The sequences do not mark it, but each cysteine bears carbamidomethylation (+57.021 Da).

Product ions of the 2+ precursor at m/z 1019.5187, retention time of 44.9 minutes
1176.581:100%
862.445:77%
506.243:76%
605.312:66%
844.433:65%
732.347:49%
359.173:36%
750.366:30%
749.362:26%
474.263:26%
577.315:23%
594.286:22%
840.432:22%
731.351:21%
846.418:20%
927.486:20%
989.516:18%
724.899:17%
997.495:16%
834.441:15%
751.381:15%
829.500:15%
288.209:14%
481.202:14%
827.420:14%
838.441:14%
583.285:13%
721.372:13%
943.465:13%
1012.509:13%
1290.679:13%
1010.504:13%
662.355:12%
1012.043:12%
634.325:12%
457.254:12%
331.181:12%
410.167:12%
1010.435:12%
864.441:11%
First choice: MNIFVGSLPFSIEEADLR
Probability: 90%
Also possible: none close
Modified residues: none | Formula: C92H144N22O28S | Matched intensity: 64% | Bond coverage: 7 of 17 | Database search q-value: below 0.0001 | Source protein: RNA recognition motif protein (BB050_01320, A0A1G5BC01) | Protein positions: 1-18 | Measured neutral mass: 2037.023 Da | Stretches of unproven order: M1-I3, G6-S7, P9-I12, A15-R18
Ions assigned:
474.26,y4
732.35,y6 +EE
1176.58,y10
840.43,y15²⁺
359.17,b3 +MNI
506.24,b4 +F
605.31,b5 +V
749.36,b7 +GS
862.45,b8 +L
827.42,y7-H2O
731.35,b7-H2O
844.43,b8-H2O
331.18,a3
577.32,a5
721.37,a7
1010.50,prec-H2O²⁺

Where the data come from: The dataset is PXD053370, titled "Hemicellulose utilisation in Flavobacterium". The sample analysed here came from Flavobacterium sp. F52. Whole-cell proteomics of Flavobacterium strains grown on xyloglucan versus glucose as sole carbon source to identify the machinery for xyloglucan utilisation. Triplicate cultures were compared by label-free quantification, revealing an induced polysaccharide utilisation locus (XyGUL). The sample: material: whole cells; medium: minimal A medium with glucose. Digest: trypsin. Spectra were acquired on Orbitrap Fusion.